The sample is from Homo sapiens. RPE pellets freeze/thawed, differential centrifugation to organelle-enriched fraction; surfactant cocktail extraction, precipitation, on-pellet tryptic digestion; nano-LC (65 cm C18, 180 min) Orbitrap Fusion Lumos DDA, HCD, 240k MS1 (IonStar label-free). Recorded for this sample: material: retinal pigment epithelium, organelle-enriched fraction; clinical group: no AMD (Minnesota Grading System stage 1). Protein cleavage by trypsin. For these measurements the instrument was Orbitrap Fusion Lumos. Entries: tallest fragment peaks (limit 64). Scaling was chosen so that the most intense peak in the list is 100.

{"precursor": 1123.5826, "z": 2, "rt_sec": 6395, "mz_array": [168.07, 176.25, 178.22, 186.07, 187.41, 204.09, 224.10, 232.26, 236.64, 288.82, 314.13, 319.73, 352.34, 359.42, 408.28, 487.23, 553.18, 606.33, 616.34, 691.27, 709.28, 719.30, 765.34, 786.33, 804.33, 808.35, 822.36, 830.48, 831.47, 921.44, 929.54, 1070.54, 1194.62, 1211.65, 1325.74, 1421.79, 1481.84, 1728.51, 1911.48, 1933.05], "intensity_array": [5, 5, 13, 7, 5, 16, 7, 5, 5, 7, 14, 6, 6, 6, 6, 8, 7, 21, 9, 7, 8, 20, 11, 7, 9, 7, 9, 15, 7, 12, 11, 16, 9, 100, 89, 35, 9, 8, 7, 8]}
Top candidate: VLN[Ammonia-loss]GPEGDGVPEAVVTLNNQIK
Confidence in the match: 0.35
Competing matches: anything else, 0.65
Fragment annotation:
ion	m/z
y11-NH3++	606.33
y5	616.34
b8	765.34
b9	822.36
y7	830.48
b10	921.44
y8	929.54
y11-NH3	1211.65
y12	1325.74
y14	1481.84